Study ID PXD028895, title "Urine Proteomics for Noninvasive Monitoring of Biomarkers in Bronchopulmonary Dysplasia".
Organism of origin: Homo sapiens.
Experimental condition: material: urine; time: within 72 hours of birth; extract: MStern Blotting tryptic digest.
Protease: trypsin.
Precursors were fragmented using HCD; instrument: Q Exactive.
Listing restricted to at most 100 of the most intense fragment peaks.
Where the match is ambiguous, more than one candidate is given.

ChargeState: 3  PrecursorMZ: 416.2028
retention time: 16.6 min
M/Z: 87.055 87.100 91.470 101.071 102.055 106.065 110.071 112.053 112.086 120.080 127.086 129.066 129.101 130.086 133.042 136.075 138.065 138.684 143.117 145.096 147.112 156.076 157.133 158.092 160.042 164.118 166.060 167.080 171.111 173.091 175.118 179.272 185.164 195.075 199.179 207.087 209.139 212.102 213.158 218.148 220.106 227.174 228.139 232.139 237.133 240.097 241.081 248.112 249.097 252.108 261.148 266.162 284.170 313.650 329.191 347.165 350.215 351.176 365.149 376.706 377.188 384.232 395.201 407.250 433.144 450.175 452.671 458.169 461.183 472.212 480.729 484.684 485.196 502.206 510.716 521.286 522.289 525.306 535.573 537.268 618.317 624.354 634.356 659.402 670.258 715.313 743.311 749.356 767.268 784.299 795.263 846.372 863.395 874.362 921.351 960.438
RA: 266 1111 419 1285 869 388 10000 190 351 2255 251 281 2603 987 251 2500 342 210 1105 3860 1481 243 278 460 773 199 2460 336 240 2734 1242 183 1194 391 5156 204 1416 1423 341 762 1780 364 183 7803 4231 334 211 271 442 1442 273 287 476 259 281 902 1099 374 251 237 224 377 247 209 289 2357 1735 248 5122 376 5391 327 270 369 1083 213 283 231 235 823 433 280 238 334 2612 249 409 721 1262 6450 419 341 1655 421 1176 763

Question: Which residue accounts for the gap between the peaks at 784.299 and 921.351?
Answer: It works out to 137.052, which fits histidine (H) (residue mass 137.059).

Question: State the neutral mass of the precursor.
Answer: (m/z − 1.00728) × 3 = 1245.587 Da.

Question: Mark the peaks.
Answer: 175.118 y1 +R, 232.139 y2 +G, 347.165 y3 +D, 450.175 y4 +C, 670.258 y6 +GY, 784.299 y7 +N, 921.351 y8 +H, 461.183 y8(2+), 510.716 y9(2+) +V, 227.174 b2 +LI, 158.092 y1-17, 433.144 y4-17, 767.268 y7-17, 452.671 y8-17(2+), 502.206 y9-17(2+), 199.179 a2, 185.164 internal IV-28, 209.139 internal VH-28, 213.158 internal IV, 237.133 internal VH, 252.108 internal HN, 350.215 internal IVH, 351.176 internal VHN, 87.055 N immonium, 110.071 H immonium, 112.086 R-17 immonium, 136.075 Y immonium

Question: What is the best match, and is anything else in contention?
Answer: LIVHNGYCDGR
Chance of being right: 99%

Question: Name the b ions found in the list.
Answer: b2.